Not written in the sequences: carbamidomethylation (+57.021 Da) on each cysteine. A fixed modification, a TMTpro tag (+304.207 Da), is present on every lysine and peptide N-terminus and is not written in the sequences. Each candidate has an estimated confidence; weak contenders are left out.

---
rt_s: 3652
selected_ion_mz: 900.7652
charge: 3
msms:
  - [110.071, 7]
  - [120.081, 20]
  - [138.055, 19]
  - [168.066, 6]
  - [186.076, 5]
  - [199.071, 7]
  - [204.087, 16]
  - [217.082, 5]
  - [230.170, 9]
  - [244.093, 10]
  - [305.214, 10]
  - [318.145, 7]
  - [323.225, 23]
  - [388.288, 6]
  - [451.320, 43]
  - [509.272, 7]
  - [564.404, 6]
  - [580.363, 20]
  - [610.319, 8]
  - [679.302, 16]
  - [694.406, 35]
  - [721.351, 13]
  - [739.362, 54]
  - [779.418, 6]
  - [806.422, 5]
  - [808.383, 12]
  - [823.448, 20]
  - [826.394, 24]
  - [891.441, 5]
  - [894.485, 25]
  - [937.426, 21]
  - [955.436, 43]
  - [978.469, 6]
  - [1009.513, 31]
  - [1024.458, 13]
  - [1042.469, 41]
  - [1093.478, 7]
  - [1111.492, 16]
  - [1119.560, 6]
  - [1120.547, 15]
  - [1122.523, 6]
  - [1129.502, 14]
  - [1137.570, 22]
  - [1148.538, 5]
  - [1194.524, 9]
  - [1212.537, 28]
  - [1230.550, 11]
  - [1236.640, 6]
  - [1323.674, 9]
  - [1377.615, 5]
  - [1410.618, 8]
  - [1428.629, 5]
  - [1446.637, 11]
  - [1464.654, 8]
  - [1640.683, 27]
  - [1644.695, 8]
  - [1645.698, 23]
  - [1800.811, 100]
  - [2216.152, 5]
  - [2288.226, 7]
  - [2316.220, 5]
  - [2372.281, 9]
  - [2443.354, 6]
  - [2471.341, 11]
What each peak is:
ion	m/z
y1+	451.320
y2+	580.363
y3+	694.406
y4+	823.448
y5+	894.485
y6+	1009.513
y7+	1137.570
y8+	1236.640
y9+	1323.674
b2+	509.272
b3+	610.319
b4+	739.362
b5+	826.394
b6+	955.436
b7+	1042.469
b8+	1129.502
b9+	1230.550
b10+	1377.615
b11+	1464.654
y4-NH3+	806.422
y7-H2O+	1119.560
y7-NH3+	1120.547
b4-H2O+	721.351
b5-H2O+	808.383
b6-CH4SO+	891.441
b6-H2O+	937.426
b7-CH4SO+	978.469
b7-H2O+	1024.458
b8-H2O+	1111.492
b9-H2O+	1212.537
b11-H2O+	1446.637
int. ES-H2O	199.071
int. ES	217.082
int. QD	244.093
imm F	120.081
whole tag	305.214
Sequence: GM(ox)TESESSTFSVQDAENEK
Probability correct: 0.99
Theoretical neutral mass: 2699.2729 Da | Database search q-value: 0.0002 | Protein match: Solute carrier family 39 member 10 (Slc39a10, D4A517) | Residues: 52-70 | Species: Rattus norvegicus | Measured neutral mass: 2699.274 Da

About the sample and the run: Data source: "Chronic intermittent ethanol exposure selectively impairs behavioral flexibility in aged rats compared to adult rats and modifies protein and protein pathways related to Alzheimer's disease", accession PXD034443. Species of origin: Rattus norvegicus. Recorded for this sample: material: hippocampus; time: young adult (8 weeks old at start); tmt mix: ethanol gavage and water gavage rats; fraction: 9. Digested with trypsin. Which instrument? Q Exactive HF.